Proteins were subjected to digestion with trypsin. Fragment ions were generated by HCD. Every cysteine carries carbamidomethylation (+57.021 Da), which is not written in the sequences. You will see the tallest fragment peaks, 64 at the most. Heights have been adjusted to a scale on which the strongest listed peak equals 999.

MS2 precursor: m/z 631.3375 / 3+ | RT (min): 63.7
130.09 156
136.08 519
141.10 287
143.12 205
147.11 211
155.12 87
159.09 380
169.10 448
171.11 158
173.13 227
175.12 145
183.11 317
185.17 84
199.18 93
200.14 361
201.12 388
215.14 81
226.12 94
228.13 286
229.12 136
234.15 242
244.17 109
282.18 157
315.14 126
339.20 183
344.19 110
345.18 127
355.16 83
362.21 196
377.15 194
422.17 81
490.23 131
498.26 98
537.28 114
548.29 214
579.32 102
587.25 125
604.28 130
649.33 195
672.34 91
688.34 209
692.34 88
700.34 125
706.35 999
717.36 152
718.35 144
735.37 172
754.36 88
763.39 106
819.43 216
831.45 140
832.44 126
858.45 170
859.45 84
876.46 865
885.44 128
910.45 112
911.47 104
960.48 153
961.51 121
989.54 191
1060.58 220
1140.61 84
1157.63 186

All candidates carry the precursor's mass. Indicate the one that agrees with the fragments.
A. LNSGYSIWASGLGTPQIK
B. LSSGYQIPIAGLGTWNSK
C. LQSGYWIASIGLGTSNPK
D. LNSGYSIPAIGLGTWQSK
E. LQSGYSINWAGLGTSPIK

D. b and y ion matches: 5 for A, 5 for B, 4 for C, 14 for D and 1 for E.

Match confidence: near certain
What each peak is: {"y_1": 147.11, "y_2": 234.15, "y_3": 362.21, "y_4": 548.29, "y_5": 649.33, "y_6": 706.35, "y_7": 819.43, "y_8": 876.46, "y_9": 989.54, "y_10": 1060.58, "y_11": 1157.63, "y_11 2+": 579.32, "b_2": 228.13, "b_7": 735.37, "y_1-NH3": 130.09, "y_3-H2O": 344.19, "y_3-NH3": 345.18, "y_6-H2O": 688.34, "y_8-H2O": 858.45, "y_8-NH3": 859.45, "y_11-NH3": 1140.61, "b_4-NH3": 355.16, "b_6-H2O": 604.28, "b_7-H2O": 717.36, "b_7-NH3": 718.35, "b_9-H2O": 885.44, "a_2": 200.14, "PA-CO internal": 141.10, "IG-CO internal": 143.12, "PA internal": 169.10, "IG internal": 171.11, "SI-CO internal": 173.13, "SI-H2O internal": 183.11, "SI internal": 201.12, "IPA internal": 282.18, "WQ internal": 315.14, "PAIG internal": 339.20, "NSGY internal": 422.17, "immonium Y": 136.08, "immonium W": 159.09}